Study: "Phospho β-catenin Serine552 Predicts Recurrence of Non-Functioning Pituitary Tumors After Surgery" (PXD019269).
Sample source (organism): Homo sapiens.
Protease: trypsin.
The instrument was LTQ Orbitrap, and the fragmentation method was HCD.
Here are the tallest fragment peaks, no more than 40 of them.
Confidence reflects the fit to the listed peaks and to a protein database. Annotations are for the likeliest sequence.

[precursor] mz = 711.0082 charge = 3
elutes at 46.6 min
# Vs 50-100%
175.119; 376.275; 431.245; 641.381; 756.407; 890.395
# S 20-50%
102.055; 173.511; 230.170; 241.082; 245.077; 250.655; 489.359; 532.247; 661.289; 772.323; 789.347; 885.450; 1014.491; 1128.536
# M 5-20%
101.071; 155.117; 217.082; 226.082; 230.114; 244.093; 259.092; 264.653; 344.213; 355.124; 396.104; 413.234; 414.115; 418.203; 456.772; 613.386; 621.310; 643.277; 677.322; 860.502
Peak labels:
175.12	y1 +R
418.20	y3 +QD
532.25	y4 +N
661.29	y5 +E
789.35	y6 +Q
890.40	y7 +T
344.21	b1 +[TMT6plex]-N
431.25	b2 +S
641.38	b4 +PL
756.41	b5 +D
885.45	b6 +E
1014.49	b7 +E
1128.54	b8 +N
643.28	y5-18
772.32	y6-17
413.23	b2-18
613.39	a4
217.08	internal DE-28
226.08	internal EN-18
230.11	internal TQ
241.08	internal EE-18
244.09	internal EN
245.08	internal DE
259.09	internal EE
101.07	immonium Q
102.06	immonium E
230.17	tag ion
First choice: [TMT6plex]-NSPLDEENLTQENQDR
Probability: 99%
Runners-up: none close
PTMs: a TMT 6/10/11-plex tag on the N-terminus | Formula: C83[13C]4H140N25[15N]O36 | Theoretical neutral mass: 2130.0028 Da | Error: -0.0 ppm | Protein match: Alpha-1-antichymotrypsin (SERPINA3, P01011) | Position in protein: 26-41 | Taxon: Homo sapiens | Residues whose order the peaks leave open: P3-L4, Q14-D15